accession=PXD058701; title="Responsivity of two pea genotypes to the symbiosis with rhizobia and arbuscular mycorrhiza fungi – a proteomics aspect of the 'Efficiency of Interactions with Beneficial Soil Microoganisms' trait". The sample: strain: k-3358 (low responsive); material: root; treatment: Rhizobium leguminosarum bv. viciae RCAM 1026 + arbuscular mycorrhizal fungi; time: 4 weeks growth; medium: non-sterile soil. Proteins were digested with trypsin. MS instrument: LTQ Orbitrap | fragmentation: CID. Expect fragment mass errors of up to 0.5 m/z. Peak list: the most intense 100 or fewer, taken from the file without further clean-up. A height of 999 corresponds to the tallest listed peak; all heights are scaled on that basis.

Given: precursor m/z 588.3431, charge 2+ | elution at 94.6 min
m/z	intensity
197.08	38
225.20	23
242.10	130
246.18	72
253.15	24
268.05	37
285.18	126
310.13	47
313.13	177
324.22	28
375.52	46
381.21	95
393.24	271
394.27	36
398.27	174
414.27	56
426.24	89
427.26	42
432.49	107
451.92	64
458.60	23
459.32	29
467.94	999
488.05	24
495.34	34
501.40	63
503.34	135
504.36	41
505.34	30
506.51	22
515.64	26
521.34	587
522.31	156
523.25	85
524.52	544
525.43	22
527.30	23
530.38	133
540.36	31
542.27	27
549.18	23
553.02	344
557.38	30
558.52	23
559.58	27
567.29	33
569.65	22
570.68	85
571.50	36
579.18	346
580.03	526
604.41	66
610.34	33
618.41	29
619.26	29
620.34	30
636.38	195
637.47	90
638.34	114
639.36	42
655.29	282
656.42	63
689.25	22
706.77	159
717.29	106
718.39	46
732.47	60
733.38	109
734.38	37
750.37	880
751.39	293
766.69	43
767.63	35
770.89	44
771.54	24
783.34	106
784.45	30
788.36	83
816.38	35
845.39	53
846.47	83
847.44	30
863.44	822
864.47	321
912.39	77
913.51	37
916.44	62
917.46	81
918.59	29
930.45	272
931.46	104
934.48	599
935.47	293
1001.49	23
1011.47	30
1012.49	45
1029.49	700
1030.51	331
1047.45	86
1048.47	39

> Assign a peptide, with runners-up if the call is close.
- AGIALNDKFVK (prob. 0.99)

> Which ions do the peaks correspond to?
  242.10 b3
  246.18 y2
  285.18 a4
  313.13 b4
  393.24 y3
  394.27 y3 M+1
  398.27 a5
  426.24 b5
  432.49 y7++
  467.94 y8++
  503.34 y4-H2O
  521.34 y4
  522.31 y4 M+1
  524.52 y9++
  540.36 b6
  553.02 y10++
  579.18 p-H2O++
  618.41 y5-H2O
  619.26 y5-NH3
  636.38 y5
  637.47 y5 M+1
  638.34 b7-NH3
  639.36 b7-NH3 M+1
  655.29 b7
  656.42 b7 M+1
  733.38 y6-NH3
  734.38 y6-NH3 M+1
  750.37 y6
  751.39 y6 M+1
  783.34 b8
  784.45 b8 M+1
  845.39 y7-H2O
  846.47 y7-NH3
  847.44 y7-NH3 M+1
  863.44 y7
  864.47 y7 M+1
  912.39 b9-H2O
  916.44 y8-H2O
  917.46 y8-NH3
  918.59 y8-NH3 M+1
  930.45 b9
  931.46 b9 M+1
  934.48 y8
  935.47 y8 M+1
  1001.49 a10
  1011.47 b10-H2O
  1012.49 b10-NH3
  1029.49 b10
  1030.51 b10 M+1
  1047.45 y9
  1048.47 y9 M+1

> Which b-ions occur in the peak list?
b3, b4, b5, b6, b7, b8, b9 and b10.

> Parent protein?
Glyceraldehyde-3-phosphate dehydrogenase, cytosolic (GAPC1, P34922, Pisum sativum), residues 302 to 312; the same sequence is also encoded elsewhere (other genes: 1).

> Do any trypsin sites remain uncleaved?
Yes, 1; the enzyme did not cut after K8.